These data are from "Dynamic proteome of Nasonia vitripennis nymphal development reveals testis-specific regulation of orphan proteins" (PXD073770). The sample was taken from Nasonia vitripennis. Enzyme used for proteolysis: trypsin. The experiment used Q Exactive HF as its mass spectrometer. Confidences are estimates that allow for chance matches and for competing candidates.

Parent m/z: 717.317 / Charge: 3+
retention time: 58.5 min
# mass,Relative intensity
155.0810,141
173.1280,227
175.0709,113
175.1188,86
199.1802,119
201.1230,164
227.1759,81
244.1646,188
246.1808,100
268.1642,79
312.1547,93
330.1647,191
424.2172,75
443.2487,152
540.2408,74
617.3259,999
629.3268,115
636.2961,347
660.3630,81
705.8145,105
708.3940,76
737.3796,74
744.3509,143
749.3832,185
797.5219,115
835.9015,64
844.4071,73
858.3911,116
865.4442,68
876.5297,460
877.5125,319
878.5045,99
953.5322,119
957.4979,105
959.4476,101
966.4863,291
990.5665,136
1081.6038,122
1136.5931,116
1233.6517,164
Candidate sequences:
- DSNYFLHNEATNN[Deamidated]GYYVK (90%)
PTMs: deamidation on N13
Formula: C96H132N24O33
Matched intensity: 13%
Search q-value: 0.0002
Organism: Nasonia vitripennis
Measured neutral mass: 2148.929 Da
Stretches of unproven order: D1-Y4, F5-L6, H7-A10, G14-Y16, V17-K18
Peak assignments:
- a2, 175.07
- y2, 246.18
- y5, 629.33
- y12++, 705.81
- y6, 744.35
- y14++, 835.90
- y7, 858.39
- y8, 959.45